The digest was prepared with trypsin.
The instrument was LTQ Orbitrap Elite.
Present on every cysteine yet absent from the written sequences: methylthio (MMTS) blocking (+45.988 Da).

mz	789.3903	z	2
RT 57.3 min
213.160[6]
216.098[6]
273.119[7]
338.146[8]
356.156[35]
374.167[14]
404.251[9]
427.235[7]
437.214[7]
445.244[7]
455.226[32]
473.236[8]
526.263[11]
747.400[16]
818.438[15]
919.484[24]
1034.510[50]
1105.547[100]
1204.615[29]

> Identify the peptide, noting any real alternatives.
SGAGTVADTASNAAGTVK
Match probability: 99%

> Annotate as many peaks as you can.
216.098 (b3), 273.119 (b4), 356.156 (b5-H2O), 374.167 (b5), 404.251 (y4), 455.226 (b6-H2O), 473.236 (b6), 526.263 (b7-H2O), 747.400 (y8), 818.438 (y9), 919.484 (y10), 1034.510 (y11), 1105.547 (y12), 1204.615 (y13)

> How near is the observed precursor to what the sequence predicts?
Since the calculated m/z is 789.3919, the error works out to -2.0 ppm.

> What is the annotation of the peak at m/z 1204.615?
Peak at m/z 1204.615, assigned y13: the last 13 residues (VADTASNAAGTVK), charge 1+.

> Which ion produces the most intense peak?
The ion observed at m/z 1105.547 is y12. It represents the last 12 residues (ADTASNAAGTVK), charge 1+.

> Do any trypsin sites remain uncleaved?
Missed cleavages: none.